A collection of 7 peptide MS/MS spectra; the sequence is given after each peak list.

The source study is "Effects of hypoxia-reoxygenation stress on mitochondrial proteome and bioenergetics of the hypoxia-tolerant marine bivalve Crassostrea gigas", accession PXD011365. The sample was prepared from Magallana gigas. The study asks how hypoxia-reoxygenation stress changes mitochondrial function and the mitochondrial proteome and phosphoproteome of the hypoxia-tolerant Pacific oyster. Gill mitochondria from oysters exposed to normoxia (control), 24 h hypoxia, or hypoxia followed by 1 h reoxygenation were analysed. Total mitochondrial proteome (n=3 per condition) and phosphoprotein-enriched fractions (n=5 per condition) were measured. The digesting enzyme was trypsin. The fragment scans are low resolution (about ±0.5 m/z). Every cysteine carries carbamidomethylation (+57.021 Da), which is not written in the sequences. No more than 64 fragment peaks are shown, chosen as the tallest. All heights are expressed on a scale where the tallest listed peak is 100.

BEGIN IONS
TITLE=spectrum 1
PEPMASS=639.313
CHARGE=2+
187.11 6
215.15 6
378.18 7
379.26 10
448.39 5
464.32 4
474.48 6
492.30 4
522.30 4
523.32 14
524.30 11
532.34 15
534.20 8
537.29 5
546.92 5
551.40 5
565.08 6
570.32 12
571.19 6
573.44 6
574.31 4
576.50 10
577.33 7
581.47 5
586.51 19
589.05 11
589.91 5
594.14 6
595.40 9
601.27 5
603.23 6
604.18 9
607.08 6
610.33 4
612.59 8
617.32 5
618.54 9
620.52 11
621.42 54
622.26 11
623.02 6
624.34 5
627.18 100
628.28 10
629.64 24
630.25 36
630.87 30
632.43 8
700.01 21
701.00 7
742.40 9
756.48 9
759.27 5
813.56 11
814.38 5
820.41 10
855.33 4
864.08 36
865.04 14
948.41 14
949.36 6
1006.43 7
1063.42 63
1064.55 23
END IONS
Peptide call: TLGGENEETLSK (confident)
Formula: C52H88N14O23 | Monoisotopic mass: 1276.6147 Da | Cleavages seen: 5 of 11 | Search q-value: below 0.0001
Labelled peaks: 448.39 (y4), 820.41 (y7), 1006.43 (y9), 1063.42 (y10), 532.34 (y10 2+), 589.05 (y11 2+), 215.15 (b2), 187.11 (a2), 630.25 (p-H2O 2+), 1064.55 (y10 isotope)

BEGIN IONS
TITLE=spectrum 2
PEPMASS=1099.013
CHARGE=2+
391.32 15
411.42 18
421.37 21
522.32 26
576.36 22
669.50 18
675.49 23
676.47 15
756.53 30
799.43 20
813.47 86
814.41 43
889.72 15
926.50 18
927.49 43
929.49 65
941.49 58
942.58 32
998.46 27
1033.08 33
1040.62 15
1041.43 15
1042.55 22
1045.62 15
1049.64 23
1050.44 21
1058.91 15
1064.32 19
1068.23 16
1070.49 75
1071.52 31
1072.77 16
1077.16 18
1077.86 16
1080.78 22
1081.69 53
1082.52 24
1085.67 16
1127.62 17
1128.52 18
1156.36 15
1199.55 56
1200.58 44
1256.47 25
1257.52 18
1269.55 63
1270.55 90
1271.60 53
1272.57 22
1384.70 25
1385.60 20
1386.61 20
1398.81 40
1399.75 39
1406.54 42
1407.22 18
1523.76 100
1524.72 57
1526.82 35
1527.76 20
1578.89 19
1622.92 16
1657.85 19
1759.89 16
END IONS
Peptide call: VPVDEMQQAEEQGSFTFVR (confident)
Formula: C95H145N25O33S | Monoisotopic mass: 2196.0157 Da | Cleavages seen: 13 of 18 | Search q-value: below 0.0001
Labelled peaks: 421.37 (y3), 669.50 (y5), 756.53 (y6), 813.47 (y7), 941.49 (y8), 1070.49 (y9), 1199.55 (y10), 1270.55 (y11), 1398.81 (y12), 1526.82 (y13), 1657.85 (y14), 1049.64 (y18 2+), 411.42 (b4), 799.43 (b7), 927.49 (b8), 998.46 (b9), 1127.62 (b10), 1256.47 (b11), 1384.70 (b12), 1040.62 (y18-H2O 2+), 1759.89 (b16-NH3), 522.32 (y4 or b5-H2O), 814.41 (y7 isotope), 942.58 (y8 isotope), 1071.52 (y9 isotope), 1200.58 (y10 isotope), 1257.52 (b11 isotope), 1271.60 (y11 isotope), 1385.60 (b12 isotope), 1399.75 (y12 isotope), 1527.76 (y13 isotope)

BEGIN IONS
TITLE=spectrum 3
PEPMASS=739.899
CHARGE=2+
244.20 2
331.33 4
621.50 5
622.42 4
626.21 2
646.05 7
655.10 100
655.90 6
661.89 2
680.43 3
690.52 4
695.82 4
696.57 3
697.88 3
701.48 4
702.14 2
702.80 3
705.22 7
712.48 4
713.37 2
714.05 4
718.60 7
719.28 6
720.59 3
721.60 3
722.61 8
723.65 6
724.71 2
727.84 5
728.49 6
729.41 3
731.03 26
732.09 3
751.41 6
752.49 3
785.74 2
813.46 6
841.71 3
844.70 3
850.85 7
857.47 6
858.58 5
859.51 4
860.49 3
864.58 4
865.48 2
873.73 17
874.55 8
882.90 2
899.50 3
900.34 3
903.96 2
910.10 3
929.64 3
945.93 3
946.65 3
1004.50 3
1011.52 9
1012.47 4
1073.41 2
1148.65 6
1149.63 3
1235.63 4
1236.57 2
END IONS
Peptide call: VAPSLFLEFSGSPK (confident)
Formula: C70H107N15O20 | Monoisotopic mass: 1477.7817 Da | Cleavages seen: 8 of 13 | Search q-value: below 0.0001
Labelled peaks: 244.20 (y2), 331.33 (y3), 751.41 (y7), 864.58 (y8), 1011.52 (y9), 655.10 (y12 2+), 728.49 (b7), 857.47 (b8), 1004.50 (b9), 1148.65 (b11), 1235.63 (b12), 731.03 (p-H2O 2+), 729.41 (b7 isotope), 752.49 (y7 isotope), 865.48 (y8 isotope), 1012.47 (y9 isotope), 1149.63 (b11 isotope), 1236.57 (b12 isotope)

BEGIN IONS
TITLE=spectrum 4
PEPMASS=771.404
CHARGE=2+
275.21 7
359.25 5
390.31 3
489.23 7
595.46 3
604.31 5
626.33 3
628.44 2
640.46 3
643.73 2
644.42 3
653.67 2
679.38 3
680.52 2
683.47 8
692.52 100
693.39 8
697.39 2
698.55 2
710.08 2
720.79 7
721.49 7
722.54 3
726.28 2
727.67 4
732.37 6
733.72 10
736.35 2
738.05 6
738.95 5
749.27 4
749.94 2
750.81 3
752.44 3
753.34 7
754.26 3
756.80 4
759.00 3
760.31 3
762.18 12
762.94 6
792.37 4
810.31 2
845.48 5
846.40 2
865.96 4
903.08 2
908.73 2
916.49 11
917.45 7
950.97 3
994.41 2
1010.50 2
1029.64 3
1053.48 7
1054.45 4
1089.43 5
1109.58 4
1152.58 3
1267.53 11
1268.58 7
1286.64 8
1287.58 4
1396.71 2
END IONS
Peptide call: TGPPCIALKDVDGAK (confident)
Formula: C66H112N18O22S | Monoisotopic mass: 1540.7919 Da | Cleavages seen: 10 of 14 | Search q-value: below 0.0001
Labelled peaks: 275.21 (y3), 390.31 (y4), 489.23 (y5), 604.31 (y6), 732.37 (y7), 845.48 (y8), 916.49 (y9), 1029.64 (y10), 1286.64 (y12), 692.52 (y13 2+), 626.33 (b6), 697.39 (b7), 810.31 (b8), 1053.48 (b10), 1152.58 (b11), 1267.53 (b12), 683.47 (y13-H2O 2+), 679.38 (b7-H2O), 792.37 (b8-H2O), 762.18 (p-H2O 2+), 846.40 (y8 isotope), 917.45 (y9 isotope), 1054.45 (b10 isotope), 1287.58 (y12 isotope)

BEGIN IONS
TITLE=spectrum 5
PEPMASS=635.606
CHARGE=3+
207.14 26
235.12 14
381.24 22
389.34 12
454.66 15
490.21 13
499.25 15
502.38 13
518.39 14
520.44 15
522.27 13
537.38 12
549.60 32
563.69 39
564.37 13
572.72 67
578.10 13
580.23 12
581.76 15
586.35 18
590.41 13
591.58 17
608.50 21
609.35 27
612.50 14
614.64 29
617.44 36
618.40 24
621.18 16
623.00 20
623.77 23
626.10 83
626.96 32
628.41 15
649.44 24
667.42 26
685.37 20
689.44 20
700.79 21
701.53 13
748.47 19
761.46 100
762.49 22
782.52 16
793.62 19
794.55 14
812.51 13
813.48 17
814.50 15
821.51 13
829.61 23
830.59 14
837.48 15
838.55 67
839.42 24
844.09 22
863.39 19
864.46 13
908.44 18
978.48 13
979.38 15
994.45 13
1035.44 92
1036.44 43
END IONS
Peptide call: CAEESTDGFM[Oxidation]PDLAFAK (probable)
Formula: C81H121N19O30S2 | Monoisotopic mass: 1903.7968 Da | Cleavages seen: 7 of 16 | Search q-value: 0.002
Labelled peaks: 549.60 (y5), 761.46 (y7), 908.44 (y8), 454.66 (y8 2+), 614.64 (y11 2+), 837.48 (y15 2+), 490.21 (b4), 499.25 (b9 2+), 572.72 (b10 2+), 621.18 (b11 2+), 563.69 (b10-H2O 2+), 762.49 (y7 isotope)

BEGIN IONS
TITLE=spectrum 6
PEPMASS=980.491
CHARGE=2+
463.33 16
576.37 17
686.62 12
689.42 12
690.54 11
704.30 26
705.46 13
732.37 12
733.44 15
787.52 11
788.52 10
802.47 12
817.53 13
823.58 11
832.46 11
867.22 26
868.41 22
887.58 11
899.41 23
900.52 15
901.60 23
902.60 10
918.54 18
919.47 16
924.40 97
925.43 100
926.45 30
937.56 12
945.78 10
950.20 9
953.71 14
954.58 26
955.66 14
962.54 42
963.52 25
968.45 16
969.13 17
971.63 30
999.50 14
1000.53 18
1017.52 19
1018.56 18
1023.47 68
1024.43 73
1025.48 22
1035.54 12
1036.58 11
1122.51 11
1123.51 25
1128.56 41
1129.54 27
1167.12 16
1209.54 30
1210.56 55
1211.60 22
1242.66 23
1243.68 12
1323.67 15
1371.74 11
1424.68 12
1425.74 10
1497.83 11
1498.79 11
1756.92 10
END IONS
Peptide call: AMLTTAENPNDLIISDNK (probable); else LGTTYTLSVVGYNEAGEGK isolated at M+1 (unlikely)
The evidence is split between these peptides.
Formula: C82H138N22O31S | Monoisotopic mass: 1958.9619 Da | Cleavages seen: 7 of 17 | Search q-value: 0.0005
Labelled peaks for the leading candidate: 463.33 (y4), 576.37 (y5), 689.42 (y6), 802.47 (y7), 1128.56 (y10), 1242.66 (y11), 1371.74 (y12), 686.62 (y12 2+), 832.46 (b8), 1497.83 (b14), 899.41 (y8-H2O), 1424.68 (y13-H2O), 971.63 (p-H2O 2+), 900.52 (y8-H2O isotope), 1129.54 (y10 isotope), 1243.68 (y11 isotope), 1425.74 (y13-H2O isotope), 1498.79 (b14 isotope)

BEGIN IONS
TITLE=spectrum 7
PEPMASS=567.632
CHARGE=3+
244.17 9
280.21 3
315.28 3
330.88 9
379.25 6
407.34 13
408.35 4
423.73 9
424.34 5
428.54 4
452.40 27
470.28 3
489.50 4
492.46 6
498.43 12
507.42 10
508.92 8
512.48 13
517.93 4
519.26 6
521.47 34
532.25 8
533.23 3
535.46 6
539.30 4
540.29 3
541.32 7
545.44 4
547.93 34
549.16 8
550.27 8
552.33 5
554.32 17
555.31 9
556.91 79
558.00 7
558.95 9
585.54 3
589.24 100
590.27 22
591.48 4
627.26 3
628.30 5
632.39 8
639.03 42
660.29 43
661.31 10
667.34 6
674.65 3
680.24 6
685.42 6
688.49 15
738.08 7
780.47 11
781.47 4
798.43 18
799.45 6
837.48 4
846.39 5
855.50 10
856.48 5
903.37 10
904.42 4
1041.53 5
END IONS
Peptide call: EPVVFLIGWAGCQPK (confident)
Formula: C80H121N19O20S | Monoisotopic mass: 1699.8756 Da | Cleavages seen: 10 of 14 | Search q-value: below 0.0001
Labelled peaks: 244.17 (y2), 532.25 (y4), 589.24 (y5), 660.29 (y6), 330.88 (y6 2+), 846.39 (y7), 423.73 (y7 2+), 903.37 (y8), 452.40 (y8 2+), 508.92 (y9 2+), 639.03 (y11 2+), 688.49 (y12 2+), 738.08 (y13 2+), 685.42 (b6), 798.43 (b7), 855.50 (b8), 1041.53 (b9), 521.47 (b9 2+), 556.91 (b10 2+), 554.32 (b5-H2O), 667.34 (b6-H2O), 780.47 (b7-H2O), 837.48 (b8-H2O), 512.48 (b9-H2O 2+), 547.93 (b10-H2O 2+), 533.23 (y4 isotope), 590.27 (y5 isotope), 661.31 (y6 isotope), 781.47 (b7-H2O isotope), 799.45 (b7 isotope), 856.48 (b8 isotope), 904.42 (y8 isotope)